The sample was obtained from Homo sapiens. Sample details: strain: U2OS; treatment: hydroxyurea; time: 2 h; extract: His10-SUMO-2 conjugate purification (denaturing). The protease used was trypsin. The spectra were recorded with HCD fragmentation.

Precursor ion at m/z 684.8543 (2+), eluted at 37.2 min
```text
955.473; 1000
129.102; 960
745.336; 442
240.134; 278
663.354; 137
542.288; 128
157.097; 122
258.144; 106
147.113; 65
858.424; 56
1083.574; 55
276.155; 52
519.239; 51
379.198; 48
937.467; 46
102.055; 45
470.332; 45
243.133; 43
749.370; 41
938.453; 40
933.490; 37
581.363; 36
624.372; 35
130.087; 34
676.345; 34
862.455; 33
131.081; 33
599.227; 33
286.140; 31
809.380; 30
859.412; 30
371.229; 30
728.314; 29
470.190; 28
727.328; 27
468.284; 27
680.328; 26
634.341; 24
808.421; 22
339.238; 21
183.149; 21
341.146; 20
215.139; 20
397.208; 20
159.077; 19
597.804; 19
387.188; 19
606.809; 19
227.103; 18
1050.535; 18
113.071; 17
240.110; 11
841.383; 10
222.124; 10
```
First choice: (carb)-LEKPLPENEEK
Conf.: 99%
PTMs: carbamylation on the N-terminus
Chemical formula: C59H97N15O22
Calculated mass: 1367.6933 Da
Cleavages seen: 8 of 10
Protein's organism: Homo sapiens
Observed mass: 1367.694 Da
Matched peaks: 147.113 is y1, 276.155 is y2, 519.239 is y4, 745.336 is y6, 858.424 is y7, 955.473 is y8, 1083.574 is y9, 542.288 is y9(2+), 606.809 is y10(2+), 157.097 is b1, 286.140 is b2, 624.372 is b5, 130.087 is y1-NH3, 387.188 is y3-H2O, 727.328 is y6-H2O, 728.314 is y6-NH3, 937.467 is y8-H2O, 938.453 is y8-NH3, 597.804 is y10-H2O(2+), 397.208 is b3-NH3, 129.102 is a1, 258.144 is a2, 676.345 is precursor-NH3(2+), 227.103 is int. PE, 339.238 is int. KPL, 341.146 is int. PEN, 468.284 is int. EKPL, 470.190 is int. PENE, 599.227 is int. PENEE, 680.328 is int. PLPENE, 102.055 is imm. E